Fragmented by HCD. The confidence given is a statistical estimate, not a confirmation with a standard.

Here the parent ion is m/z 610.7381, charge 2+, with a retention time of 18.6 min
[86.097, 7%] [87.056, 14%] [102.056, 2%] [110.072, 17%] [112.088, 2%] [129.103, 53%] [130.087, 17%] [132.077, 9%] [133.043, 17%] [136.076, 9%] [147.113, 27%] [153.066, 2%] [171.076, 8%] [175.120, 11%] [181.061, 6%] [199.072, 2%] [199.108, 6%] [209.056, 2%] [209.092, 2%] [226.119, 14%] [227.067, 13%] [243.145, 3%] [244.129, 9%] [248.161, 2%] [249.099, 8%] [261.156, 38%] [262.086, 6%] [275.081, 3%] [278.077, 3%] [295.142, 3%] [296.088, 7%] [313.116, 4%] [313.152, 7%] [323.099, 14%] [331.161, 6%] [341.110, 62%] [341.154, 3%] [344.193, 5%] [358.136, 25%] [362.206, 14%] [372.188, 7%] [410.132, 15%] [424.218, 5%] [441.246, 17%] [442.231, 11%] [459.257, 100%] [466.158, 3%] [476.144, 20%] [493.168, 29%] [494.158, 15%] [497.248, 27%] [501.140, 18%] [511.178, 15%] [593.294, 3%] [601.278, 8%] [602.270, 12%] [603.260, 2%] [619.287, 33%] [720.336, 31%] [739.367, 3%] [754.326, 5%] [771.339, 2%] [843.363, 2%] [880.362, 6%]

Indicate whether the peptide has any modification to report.
Yes, the following: cyclisation to pyroglutamate on the N-terminus, carbamidomethylation on C4 and carbamidomethylation on C6.

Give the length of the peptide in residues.
It has 10 residues.

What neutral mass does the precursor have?
Take the m/z, subtract 1.00728, multiply what remains by 2, and you get 1219.462 Da.

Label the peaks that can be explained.
N immonium at 87.056, y1-H2O at 129.103, y1-NH3 at 130.087, C(cam) immonium at 133.043, y1 at 147.113, a2 at 199.072, internal PT at 199.108, b2-H2O at 209.056, b2 at 227.067, y2-H2O at 243.145, y2-NH3 at 244.129, y2 at 261.156, internal C(+57.02)T at 262.086, internal NC(+57.02) at 275.081, internal PTN-H2O at 295.142, a3 at 313.116, internal PTN at 313.152, b3-H2O at 323.099, b3 at 341.110, y3-H2O at 344.193, y3 at 362.206, y4-H2O at 441.246, y4-NH3 at 442.231, y4 at 459.257, b4 at 501.140, y5-H2O at 601.278, y5 at 619.287, y6 at 720.336, y7 at 880.362

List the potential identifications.
1. (-17.03)-QDNC(+57.02)TC(+57.02)PTNK: 99%

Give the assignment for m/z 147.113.
The annotation at m/z 147.113 is y1, which stands for the last residue (K), charge 1+.

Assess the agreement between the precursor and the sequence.
m/z calculated: 610.7372. Resulting error: +1.5 ppm.

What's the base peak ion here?
m/z 459.257 is y4: the last 4 residues (PTNK), charge 1+.